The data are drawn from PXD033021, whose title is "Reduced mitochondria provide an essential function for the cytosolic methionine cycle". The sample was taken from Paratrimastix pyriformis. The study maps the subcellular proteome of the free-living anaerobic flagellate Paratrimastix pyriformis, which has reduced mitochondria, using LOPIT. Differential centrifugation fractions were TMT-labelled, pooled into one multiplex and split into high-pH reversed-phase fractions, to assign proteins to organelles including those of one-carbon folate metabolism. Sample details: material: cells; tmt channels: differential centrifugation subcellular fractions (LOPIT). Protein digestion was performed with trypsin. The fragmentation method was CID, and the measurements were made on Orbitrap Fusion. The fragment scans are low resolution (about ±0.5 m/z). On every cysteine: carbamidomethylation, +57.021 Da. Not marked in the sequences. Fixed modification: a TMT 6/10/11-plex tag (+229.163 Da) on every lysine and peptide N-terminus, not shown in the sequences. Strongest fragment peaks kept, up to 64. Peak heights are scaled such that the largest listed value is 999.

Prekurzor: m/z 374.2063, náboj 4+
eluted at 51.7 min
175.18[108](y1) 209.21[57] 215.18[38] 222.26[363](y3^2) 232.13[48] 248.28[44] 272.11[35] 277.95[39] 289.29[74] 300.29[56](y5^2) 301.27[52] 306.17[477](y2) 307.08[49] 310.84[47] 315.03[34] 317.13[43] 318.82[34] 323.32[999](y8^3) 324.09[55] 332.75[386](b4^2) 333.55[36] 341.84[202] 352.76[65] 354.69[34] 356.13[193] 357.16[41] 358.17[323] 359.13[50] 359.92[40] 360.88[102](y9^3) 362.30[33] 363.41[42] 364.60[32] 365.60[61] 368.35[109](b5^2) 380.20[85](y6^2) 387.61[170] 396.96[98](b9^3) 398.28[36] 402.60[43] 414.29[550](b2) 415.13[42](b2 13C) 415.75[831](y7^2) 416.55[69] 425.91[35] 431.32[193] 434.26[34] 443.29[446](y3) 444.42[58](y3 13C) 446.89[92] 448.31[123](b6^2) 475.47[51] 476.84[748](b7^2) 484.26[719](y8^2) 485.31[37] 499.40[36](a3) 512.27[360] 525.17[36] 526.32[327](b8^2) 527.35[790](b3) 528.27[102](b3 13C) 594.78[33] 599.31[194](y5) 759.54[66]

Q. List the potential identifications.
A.
1. ALIHACGVHMR	0.99

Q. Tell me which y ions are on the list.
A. y1, y2, y3, y5, y6, y7, y8 and y9.

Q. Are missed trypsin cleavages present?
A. No site was missed.